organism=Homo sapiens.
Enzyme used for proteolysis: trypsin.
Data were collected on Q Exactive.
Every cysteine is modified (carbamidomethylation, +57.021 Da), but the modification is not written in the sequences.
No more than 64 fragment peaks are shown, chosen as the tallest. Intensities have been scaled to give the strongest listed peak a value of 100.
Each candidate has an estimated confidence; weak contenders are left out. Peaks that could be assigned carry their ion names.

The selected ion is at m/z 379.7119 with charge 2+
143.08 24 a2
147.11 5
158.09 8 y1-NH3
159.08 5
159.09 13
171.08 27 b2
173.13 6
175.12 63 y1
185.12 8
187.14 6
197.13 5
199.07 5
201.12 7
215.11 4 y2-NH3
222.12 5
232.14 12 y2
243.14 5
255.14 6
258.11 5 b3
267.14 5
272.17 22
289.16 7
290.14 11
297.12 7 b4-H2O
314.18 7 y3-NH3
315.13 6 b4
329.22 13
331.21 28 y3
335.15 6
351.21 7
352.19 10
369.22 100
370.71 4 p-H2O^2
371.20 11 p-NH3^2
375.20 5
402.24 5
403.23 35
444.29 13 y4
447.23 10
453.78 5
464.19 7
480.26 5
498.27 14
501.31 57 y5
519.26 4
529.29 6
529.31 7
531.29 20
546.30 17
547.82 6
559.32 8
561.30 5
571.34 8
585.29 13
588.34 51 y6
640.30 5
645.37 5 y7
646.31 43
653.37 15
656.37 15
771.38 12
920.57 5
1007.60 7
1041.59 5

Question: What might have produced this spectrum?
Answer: [Delta:H(2)C(2)]-SGSGLVGR
Match confidence: very likely
Alternatives: none

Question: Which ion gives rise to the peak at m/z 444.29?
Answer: m/z 444.29 = y4; the last 4 residues (LVGR), charge 1+.

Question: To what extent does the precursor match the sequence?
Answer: The m/z calculates to 379.7114, so the error is +1.3 ppm.

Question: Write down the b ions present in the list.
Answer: b2, b3 and b4.